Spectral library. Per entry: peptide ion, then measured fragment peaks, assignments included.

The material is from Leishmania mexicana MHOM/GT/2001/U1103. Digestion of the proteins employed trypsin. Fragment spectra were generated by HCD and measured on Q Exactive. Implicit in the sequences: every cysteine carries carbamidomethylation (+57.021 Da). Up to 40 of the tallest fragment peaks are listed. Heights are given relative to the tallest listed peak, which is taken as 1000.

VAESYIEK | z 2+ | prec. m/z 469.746
```text
  199.072 (I=185)
  201.087 (I=309)
  215.138 (I=86)
  223.106 (I=321)
  240.133 (I=259)
  243.092 (I=85)
  243.134 (I=180)
  247.105 (I=102)
  249.160 (I=393)
  251.102 (I=477)
  258.145 (I=929) (y2-H2O+)
  270.108 (I=274) (int AES-H2O)
  270.144 (I=194)
  274.186 (I=97)
  276.156 (I=847) (y2+)
  288.118 (I=257) (int AES)
  357.224 (I=198)
  362.133 (I=545) (int ESY-H2O)
  364.187 (I=179) (int SYI)
  373.254 (I=107)
  380.145 (I=373) (int ESY)
  389.240 (I=575) (y3+)
  398.287 (I=204)
  405.174 (I=104)
  423.187 (I=217)
  426.281 (I=80)
  433.169 (I=502)
  442.313 (I=1000)
  451.182 (I=170) (int AESY)
  475.216 (I=109)
  488.246 (I=815)
  535.302 (I=88)
  536.317 (I=278)
  552.303 (I=296) (y4+)
  639.334 (I=582) (y5+)
  651.311 (I=609)
  750.367 (I=192) (y6-H2O+)
  764.383 (I=170)
  768.379 (I=562) (y6+)
  839.415 (I=837) (y7+)
```
Reliability: confident, 99%

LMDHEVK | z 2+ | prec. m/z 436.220
```text
  201.123 (I=50)
  217.137 (I=491) (a2+)
  225.098 (I=151)
  239.113 (I=95)
  246.180 (I=183) (y2+)
  249.099 (I=108)
  253.093 (I=627)
  253.117 (I=32)
  262.149 (I=32)
  267.108 (I=466)
  343.173 (I=43)
  348.166 (I=200) (int HEV-H2O)
  357.215 (I=290) (y3-H2O+)
  361.219 (I=178)
  364.124 (I=130) (int DHE-H2O)
  366.121 (I=157)
  366.176 (I=161) (int HEV)
  375.223 (I=139) (y3+)
  382.135 (I=1000) (int DHE)
  384.133 (I=488) (int MDH)
  385.223 (I=62)
  394.177 (I=34)
  410.130 (I=45)
  469.224 (I=41) (a4+)
  474.301 (I=40)
  481.201 (I=213) (int DHEV)
  485.179 (I=151)
  495.165 (I=108)
  497.214 (I=43) (b4+)
  506.236 (I=60)
  512.283 (I=448) (y4+)
  513.176 (I=690) (int MDHE)
  541.168 (I=35)
  584.243 (I=39)
  609.300 (I=111) (y5-H2O+)
  612.244 (I=298)
  626.259 (I=38) (b5+)
  627.311 (I=381) (y5+)
  645.379 (I=40)
  758.349 (I=461) (y6+)
```
Reliability: confident, 99%